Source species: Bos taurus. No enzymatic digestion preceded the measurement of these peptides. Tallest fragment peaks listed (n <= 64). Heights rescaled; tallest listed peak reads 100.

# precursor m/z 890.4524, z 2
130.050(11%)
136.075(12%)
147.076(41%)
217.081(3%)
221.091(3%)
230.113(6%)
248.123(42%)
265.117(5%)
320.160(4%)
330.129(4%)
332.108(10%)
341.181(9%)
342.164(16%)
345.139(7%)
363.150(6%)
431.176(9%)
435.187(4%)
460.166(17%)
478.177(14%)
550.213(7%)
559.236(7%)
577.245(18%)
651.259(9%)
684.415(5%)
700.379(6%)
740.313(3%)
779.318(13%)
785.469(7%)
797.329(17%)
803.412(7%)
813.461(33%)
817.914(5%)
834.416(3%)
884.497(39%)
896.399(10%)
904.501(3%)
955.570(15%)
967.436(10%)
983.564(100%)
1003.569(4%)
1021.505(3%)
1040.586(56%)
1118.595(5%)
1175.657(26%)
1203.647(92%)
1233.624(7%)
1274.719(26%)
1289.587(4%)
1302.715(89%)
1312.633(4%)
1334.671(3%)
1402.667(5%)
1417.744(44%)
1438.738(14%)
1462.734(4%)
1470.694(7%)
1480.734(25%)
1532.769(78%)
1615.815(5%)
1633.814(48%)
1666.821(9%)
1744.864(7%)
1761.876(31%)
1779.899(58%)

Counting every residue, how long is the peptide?
Peptide length = 16 residues.

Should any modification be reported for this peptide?
No.

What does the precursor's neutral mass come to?
From (m/z − 1.00728) × 2 we get 1778.890 Da.

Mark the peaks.
147.076 is y1, 248.123 is y2, 363.150 is y3, 478.177 is y4, 577.245 is y5, 740.313 is y6, 797.329 is y7, 896.399 is y8, 967.436 is y9, 1480.734 is y13, 700.379 is b6, 813.461 is b7, 884.497 is b8, 983.564 is b9, 1040.586 is b10, 1203.647 is b11, 1302.715 is b12, 1417.744 is b13, 1532.769 is b14, 1633.814 is b15, 130.050 is y1-NH3, 230.113 is y2-H2O, 345.139 is y3-H2O, 460.166 is y4-H2O, 559.236 is y5-H2O, 779.318 is y7-H2O, 1462.734 is y13-H2O, 1615.815 is b15-H2O, 785.469 is a7, 955.570 is a9, 1175.657 is a11, 1274.719 is a12, 217.081 is internal-DT, 221.091 is internal-GY, 320.160 is internal-VGY, 330.129 is internal-VDD, 332.108 is internal-DDT, 431.176 is internal-VDDT, 435.187 is internal-GYVD, 684.415 is internal-PRFIAV, 136.075 is imm Y

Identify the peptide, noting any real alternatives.
LGEPRFIAVGYVDDTQ
Estimated probability: 0.99

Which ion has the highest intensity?
Peak at m/z 983.564, assigned b9: the first 9 residues (LGEPRFIAV), charge 1+.